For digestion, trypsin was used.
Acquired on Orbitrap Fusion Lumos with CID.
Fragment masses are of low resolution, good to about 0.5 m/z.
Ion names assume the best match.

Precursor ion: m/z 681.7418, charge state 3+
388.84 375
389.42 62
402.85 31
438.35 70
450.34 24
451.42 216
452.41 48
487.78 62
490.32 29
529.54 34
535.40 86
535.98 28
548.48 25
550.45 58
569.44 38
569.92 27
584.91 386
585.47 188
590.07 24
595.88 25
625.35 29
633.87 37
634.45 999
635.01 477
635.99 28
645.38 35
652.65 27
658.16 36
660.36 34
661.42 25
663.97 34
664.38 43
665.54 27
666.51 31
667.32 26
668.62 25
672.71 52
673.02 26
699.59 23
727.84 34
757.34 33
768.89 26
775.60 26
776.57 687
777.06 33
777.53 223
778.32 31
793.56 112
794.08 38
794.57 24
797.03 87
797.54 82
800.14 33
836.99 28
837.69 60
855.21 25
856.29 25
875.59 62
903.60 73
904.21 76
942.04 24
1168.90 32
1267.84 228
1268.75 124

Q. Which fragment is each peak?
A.
y1	451.42
y2	550.45
y4	776.57
y4²⁺	388.84
y5	875.59
y7²⁺	569.44
b6²⁺	535.40
b7²⁺	584.91
b8	1267.84
b8²⁺	634.45
b8+i	1268.75

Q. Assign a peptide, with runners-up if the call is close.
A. [TMTpro]-FNVLQYVVPEVK[TMTpro] (0.99)

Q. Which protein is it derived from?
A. Eukaryotic translation initiation factor 3 subunit A (EIF3A, Q14152), residues 377 to 388.